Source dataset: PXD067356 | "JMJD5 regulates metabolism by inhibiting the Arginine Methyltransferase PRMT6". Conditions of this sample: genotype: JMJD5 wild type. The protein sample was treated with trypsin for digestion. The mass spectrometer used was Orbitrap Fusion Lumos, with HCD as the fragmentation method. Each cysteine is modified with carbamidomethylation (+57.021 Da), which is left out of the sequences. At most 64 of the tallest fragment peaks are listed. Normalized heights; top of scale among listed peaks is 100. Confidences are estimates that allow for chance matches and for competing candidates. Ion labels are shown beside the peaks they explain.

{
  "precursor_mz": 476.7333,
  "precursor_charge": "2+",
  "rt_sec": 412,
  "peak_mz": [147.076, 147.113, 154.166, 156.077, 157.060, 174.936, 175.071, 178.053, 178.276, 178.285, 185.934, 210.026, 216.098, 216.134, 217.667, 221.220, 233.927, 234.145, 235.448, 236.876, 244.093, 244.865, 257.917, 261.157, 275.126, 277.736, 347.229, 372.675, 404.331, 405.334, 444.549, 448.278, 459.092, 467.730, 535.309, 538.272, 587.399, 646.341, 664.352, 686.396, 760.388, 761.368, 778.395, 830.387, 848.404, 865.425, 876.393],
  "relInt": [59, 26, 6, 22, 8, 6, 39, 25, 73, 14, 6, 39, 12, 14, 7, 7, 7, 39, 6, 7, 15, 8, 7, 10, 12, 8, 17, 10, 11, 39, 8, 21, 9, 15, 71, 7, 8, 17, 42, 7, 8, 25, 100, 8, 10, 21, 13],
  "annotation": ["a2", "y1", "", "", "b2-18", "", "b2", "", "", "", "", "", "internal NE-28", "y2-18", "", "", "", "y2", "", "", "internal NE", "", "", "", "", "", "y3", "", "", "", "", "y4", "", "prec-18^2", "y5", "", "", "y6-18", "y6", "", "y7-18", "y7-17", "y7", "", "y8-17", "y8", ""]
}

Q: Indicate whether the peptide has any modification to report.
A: The answer is no.

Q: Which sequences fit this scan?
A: SSNESTLSK
Estimated confidence: almost certain
Other contenders: none in contention

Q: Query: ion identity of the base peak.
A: m/z 778.395 is identified as y7, representing the last 7 residues (NESTLSK), charge 1+.